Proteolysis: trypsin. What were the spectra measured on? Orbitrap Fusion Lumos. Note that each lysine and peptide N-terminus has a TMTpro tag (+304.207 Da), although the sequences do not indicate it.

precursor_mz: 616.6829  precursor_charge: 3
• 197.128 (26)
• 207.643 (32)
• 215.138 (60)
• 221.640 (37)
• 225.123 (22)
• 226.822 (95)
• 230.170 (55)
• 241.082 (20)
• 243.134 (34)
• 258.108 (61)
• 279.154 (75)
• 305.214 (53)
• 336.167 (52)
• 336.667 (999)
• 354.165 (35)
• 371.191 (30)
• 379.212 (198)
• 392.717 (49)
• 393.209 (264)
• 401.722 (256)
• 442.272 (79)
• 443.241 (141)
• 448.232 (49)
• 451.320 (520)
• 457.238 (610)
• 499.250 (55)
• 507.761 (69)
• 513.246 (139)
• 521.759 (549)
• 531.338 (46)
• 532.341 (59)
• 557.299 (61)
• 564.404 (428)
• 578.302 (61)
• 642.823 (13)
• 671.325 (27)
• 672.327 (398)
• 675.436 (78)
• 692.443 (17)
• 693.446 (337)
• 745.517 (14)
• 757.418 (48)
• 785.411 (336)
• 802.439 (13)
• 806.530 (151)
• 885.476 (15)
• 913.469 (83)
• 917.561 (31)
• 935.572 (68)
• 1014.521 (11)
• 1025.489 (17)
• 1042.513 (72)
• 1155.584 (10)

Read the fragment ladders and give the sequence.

The uncharged mass of the precursor at m/z 616.6829 (3+) is 1847.027 Da.

y fragments, read from the C-terminus, starting with one water and one proton (19.018):
y1 451.320: +432.302 = K(+304.21)
y2 564.404: +113.084 = L/I
y3 693.446: +129.042 = E
y4 806.530: +113.084 = L/I
y5 935.572: +129.042 = E
Last y ion to whole peptide (MH+): 912.46 = a gap of unknown composition

b ions read from the N-terminal end; the starting point is a proton (1.007):
b1 442.272: +441.265 = H with the terminal +304.21
b2 557.299: +115.027 = D
b3 672.327: +115.028 = D
b4 785.411: +113.084 = L/I
b5 913.469: +128.058 = Q
b6 1042.513: +129.044 = E

It matches HDDLQELELK, which is 1847.029 Da by calculation. These steps cannot tell L from I.

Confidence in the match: confident, 99%
Assigned peaks:
mz,ion
336.667,b(3)++
457.238,b(5)++
521.759,b(6)++
451.320,y(1)+
564.404,y(2)+
672.327,b(3)+
693.446,y(3)+
785.411,b(4)+
393.209,b(4)++
806.530,y(4)+
513.246,b(6)-NH3++
913.469,b(5)+
442.272,b(1)+
675.436,y(3)-H2O+
279.154,b(2)++
1042.513,b(6)+
935.572,y(5)+
557.299,b(2)+
258.108,internal-QE
578.302,b(7)++
215.138,internal-EL-CO
305.214,whole tag
448.232,b(5)-H2O++
757.418,a(4)+
221.640,b(1)++
243.134,internal-EL
917.561,y(5)-H2O+
371.191,internal-LQE
225.123,internal-EL-H2O
1025.489,b(6)-NH3+
885.476,a(5)+
642.823,b(8)++
1014.521,a(6)+